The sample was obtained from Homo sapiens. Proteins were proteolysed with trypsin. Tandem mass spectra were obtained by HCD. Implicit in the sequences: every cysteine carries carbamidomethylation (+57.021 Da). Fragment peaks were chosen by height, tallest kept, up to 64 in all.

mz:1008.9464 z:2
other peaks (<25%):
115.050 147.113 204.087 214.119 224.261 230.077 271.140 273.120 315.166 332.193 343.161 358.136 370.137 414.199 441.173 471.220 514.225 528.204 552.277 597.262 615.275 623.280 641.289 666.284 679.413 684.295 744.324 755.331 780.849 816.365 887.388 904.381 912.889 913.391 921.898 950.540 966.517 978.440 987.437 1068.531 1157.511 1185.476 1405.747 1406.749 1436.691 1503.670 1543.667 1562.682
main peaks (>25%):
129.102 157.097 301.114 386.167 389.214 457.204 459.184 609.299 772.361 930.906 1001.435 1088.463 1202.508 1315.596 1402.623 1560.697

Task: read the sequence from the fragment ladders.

The neutral mass calculated from the precursor m/z 1008.9464 and charge 2+ is 2015.878 Da.

y ladder from the C-terminus, baseline water + proton = 19.018:
y1 147.113: +128.095 = K
y3 332.193: +185.080 = tentatively A + N, or G + Q, order unknown
y4 389.214: +57.021 = G
y5 552.277: +163.063 = Y
y6 609.299: +57.022 = G
y7 772.361: +163.062 = Y
y8 887.388: +115.027 = D
y9 1001.435: +114.047 = N
y10 1088.463: +87.028 = S
y11 1202.508: +114.045 = N
y12 1315.596: +113.088 = L/I
y13 1402.623: +87.027 = S
y14 1503.670: +101.047 = T
y15 1560.697: +57.027 = G
Whole peptide (MH+) minus the last y ion: 456.19 = residues left unassigned

Here is the b series, read from the N-terminus and starting from a proton (1.007):
b? 157.097: +156.090 = tentatively R, or G + V, order unknown
b? 214.119: +57.022 = G
b? 271.140: +57.021 = G
b? 386.167: +115.027 = D
b? 457.204: +71.037 = A
b? 514.225: +57.021 = G
b? 615.275: +101.050 = T

Combined: [gap 156.090]GGDAGTSLNSNDYGYG[gap 185.080]K. These steps give only the mass of each gap. L stands for leucine or isoleucine, which have the same mass.

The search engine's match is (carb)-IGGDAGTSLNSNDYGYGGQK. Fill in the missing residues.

- (carb)-I: calculated 156.090, observed 156.090
- GQ: calculated 185.080, observed 185.080
The peptide's calculated mass is 2015.882 Da.

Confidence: 99%
Marked peaks:
115.050 GG internal
129.102 a(1)
147.113 y(1)
157.097 b(1)
214.119 b(2)
230.077 ND internal
271.140 b(3)
301.114 GGDA internal
315.166 y(3)-NH3
332.193 y(3)
386.167 b(4)
389.214 y(4)
457.204 b(5)
514.225 b(6)
552.277 y(5)
597.262 b(7)-H2O
609.299 y(6)
615.275 b(7)
684.295 b(8)-H2O
755.331 y(7)-NH3
772.361 y(7)
780.849 y(15)++
816.365 y(16)++
887.388 y(8)
921.898 y(19)-H2O++
930.906 y(19)++
1001.435 y(9)
1088.463 y(10)
1185.476 y(11)-NH3
1202.508 y(11)
1315.596 y(12)
1402.623 y(13)
1503.670 y(14)
1543.667 y(15)-NH3
1560.697 y(15)